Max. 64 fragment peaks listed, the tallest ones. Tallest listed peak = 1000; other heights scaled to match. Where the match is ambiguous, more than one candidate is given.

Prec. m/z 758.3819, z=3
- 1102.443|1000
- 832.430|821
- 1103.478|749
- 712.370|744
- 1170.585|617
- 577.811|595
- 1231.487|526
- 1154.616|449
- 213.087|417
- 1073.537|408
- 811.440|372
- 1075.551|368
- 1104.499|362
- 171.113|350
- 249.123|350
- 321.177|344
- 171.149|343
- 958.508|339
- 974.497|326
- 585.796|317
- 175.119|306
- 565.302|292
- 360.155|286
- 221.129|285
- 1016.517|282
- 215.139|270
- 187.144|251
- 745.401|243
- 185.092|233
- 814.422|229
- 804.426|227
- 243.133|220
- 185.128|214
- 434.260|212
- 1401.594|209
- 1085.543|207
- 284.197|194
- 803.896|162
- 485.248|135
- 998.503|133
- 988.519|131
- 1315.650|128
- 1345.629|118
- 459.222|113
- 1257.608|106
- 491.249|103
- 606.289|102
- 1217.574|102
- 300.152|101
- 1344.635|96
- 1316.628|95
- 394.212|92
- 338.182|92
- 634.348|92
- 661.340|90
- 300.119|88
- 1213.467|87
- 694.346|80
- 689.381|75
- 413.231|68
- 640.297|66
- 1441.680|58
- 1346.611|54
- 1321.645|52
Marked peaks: y3 at 321.177, y4 at 434.260, y5 at 565.302, y6 at 712.370, y7 at 811.440, y8 at 958.508, y9 at 1073.537, y10 at 1170.585, y10^2 at 585.796, y11 at 1257.608, b6 at 745.401, b7 at 832.430, b9 at 1016.517, b7-18 at 814.422, b9-18 at 998.503, b10-18 at 1085.543, a2 at 171.149, a9 at 988.519, internal SPD at 300.119, internal PDF at 360.155, internal FVF at 394.212, internal PDFV at 459.222, internal PDFVF at 606.289
ID: VVERFNSPSSPDFVFMLSSK, confident
Modifications: none
Molecular formula: C103H157N25O31S
Monoisotopic mass: 2272.1198 Da
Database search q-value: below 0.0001
Protein: DNA repair and recombination protein RAD54-like (Rad54l, P70270)
Location: 555-574
Organism: Mus musculus
Observed mass: 2272.124 Da

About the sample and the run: Source species: Mus musculus. Cleavage enzyme: trypsin. Recorded with HCD fragmentation (instrument: Q Exactive HF-X).